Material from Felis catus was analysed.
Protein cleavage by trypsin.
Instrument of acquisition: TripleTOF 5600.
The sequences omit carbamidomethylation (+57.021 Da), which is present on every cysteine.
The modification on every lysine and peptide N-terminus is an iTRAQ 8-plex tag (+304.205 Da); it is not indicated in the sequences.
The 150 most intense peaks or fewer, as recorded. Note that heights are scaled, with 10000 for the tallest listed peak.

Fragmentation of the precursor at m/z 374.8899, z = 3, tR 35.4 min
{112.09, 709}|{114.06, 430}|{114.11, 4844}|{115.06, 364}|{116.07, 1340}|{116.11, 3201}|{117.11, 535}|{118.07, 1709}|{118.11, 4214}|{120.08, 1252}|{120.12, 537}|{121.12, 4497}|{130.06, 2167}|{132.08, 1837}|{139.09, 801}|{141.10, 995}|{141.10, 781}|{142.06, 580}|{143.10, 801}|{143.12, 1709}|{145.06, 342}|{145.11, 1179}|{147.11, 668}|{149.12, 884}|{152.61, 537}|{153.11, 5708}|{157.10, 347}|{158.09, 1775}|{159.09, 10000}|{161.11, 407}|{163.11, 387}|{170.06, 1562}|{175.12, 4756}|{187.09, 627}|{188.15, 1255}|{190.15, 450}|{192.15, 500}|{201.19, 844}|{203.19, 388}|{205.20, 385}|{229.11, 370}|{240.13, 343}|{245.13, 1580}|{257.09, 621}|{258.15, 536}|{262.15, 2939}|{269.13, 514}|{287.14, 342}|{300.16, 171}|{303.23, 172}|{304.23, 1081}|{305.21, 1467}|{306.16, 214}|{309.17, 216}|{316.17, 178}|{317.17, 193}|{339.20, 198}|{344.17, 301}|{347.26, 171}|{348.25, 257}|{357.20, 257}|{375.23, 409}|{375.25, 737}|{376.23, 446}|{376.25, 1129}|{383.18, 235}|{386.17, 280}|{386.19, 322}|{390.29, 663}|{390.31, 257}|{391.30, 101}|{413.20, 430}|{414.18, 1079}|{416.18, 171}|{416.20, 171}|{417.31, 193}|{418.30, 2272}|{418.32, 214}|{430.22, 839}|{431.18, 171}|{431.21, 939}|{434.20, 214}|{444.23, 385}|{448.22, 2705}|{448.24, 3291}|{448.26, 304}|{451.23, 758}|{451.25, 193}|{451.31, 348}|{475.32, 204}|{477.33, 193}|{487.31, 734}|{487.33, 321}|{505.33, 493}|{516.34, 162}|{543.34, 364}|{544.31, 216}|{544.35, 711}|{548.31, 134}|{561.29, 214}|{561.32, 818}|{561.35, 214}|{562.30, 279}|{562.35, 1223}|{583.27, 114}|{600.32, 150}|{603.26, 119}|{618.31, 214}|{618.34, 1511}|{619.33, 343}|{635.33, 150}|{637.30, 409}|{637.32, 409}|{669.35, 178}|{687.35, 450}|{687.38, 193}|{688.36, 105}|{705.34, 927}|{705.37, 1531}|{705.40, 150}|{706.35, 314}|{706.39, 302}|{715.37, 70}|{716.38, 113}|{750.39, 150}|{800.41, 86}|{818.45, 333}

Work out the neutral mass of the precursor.
1121.648 Da, from (m/z − 1.00728) × 3.

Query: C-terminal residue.
Residue: arginine (R).

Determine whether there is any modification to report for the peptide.
No modification to report.

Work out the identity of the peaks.
175.12: y1+ +R
262.15: y2+ +S
448.24: y3+ +W
561.32: y4+ +L
618.34: y5+ +G
705.37: y6+ +S
418.30: b1+ +L
505.33: b2+ +S
562.35: b3+ +G
158.09: y1-NH3+
245.13: y2-NH3+
430.22: y3-H2O+
431.21: y3-NH3+
600.32: y5-H2O+
687.35: y6-H2O+
487.31: b2-H2O+
544.35: b3-H2O+
477.33: a2+
258.15: internal SGL
444.23: internal SGLW
159.09: W immonium
305.21: intact tag
114.11: reporter
116.11: reporter
117.11: reporter
118.11: reporter
120.12: reporter
121.12: reporter
688.36: y6-H2O+ isotope

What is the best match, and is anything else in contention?
LSGLWSR
Confidence: high

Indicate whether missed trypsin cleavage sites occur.
Missed sites: 0.

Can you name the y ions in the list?
y1, y2, y3, y4, y5 and y6.